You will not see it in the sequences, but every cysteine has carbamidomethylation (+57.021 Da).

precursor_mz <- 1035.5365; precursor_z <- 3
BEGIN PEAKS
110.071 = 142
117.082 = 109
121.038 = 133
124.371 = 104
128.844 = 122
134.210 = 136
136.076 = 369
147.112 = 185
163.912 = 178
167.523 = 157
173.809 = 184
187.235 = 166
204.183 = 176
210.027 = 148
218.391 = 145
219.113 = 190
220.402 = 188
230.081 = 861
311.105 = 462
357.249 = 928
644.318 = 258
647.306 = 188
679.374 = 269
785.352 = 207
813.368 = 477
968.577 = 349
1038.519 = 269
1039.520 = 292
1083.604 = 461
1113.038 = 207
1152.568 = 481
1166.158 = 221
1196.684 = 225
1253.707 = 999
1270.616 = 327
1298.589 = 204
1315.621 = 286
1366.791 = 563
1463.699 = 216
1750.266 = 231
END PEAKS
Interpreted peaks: y(12) at 1253.707; y(3) at 357.249; y(13) at 1366.791; b(13)²⁺ at 813.368; b(2) at 311.105; y(10) at 1083.604; immonium Y at 136.076; y(9) at 968.577; int PPKLEN at 679.374; y(11) at 1196.684; y(1) at 147.112
Candidate: YM[Oxidation]PPKLENPFDNYIIGLDEGVVNIPLK [fairly confident, 90%]
Mods: oxidation on M2; Chemical formula: C144H222N32O42S; Monoisotopic mass: 3103.5940 Da; Bonds covered: 9 of 26; Neutral mass: 3103.588 Da

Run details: This sample is of Prevotella intermedia ATCC 25611 = DSM 20706 origin. Recorded for this sample: strain: ATCC 25611. enzyme=trypsin. MS instrument: Orbitrap Fusion Lumos.